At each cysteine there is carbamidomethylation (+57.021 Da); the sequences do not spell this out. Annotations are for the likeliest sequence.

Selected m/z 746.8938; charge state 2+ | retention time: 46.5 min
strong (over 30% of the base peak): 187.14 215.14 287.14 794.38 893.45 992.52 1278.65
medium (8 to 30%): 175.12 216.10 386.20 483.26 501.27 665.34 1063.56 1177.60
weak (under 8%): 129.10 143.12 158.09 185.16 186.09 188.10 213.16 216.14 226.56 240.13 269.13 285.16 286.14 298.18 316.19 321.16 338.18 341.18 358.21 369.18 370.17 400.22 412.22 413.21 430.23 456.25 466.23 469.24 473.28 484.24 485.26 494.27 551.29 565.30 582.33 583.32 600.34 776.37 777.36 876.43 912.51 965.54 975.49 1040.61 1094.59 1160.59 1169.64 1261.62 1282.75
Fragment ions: {"893.45": "y8", "187.14": "a2", "992.52": "y9", "794.38": "y7", "1278.65": "y12", "215.14": "b2", "287.14": "internal TNA", "1063.56": "y10", "216.10": "internal TN", "1177.60": "y11", "665.34": "y6", "501.27": "b5", "175.12": "y1", "483.26": "b5-18", "386.20": "internal TNAV", "551.29": "y5", "484.24": "b5-17", "1261.62": "y12-17", "316.19": "b3", "338.18": "y2", "285.16": "internal NAV", "186.09": "internal NA", "298.18": "b3-18", "876.43": "y8-17", "412.22": "b4-18", "582.33": "b6-18", "413.21": "b4-17", "269.13": "internal TNA-18", "776.37": "y7-18", "430.23": "b4", "583.32": "b6-17", "321.16": "y2-17", "473.28": "a5", "600.34": "b6", "188.10": "internal TN-28", "158.09": "y1-17", "975.49": "y9-17", "400.22": "internal ITNA", "494.27": "y4"}
What it could be:
  TITNAVVENGGVYR: 0.99
Formula: C64H105N19O22; Calculated mass: 1491.7682 Da; Precursor error: +3.3 ppm; Intensity explained: 86%; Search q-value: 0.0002; Organism: Fervidobacterium pennivorans; Residues whose order the peaks leave open: T1-I2, G11-V12

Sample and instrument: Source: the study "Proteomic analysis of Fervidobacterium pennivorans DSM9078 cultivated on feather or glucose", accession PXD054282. Sample organism: Fervidobacterium pennivorans DSM 9078. The proteins were cleaved with trypsin. MS instrument: Orbitrap Exploris 480.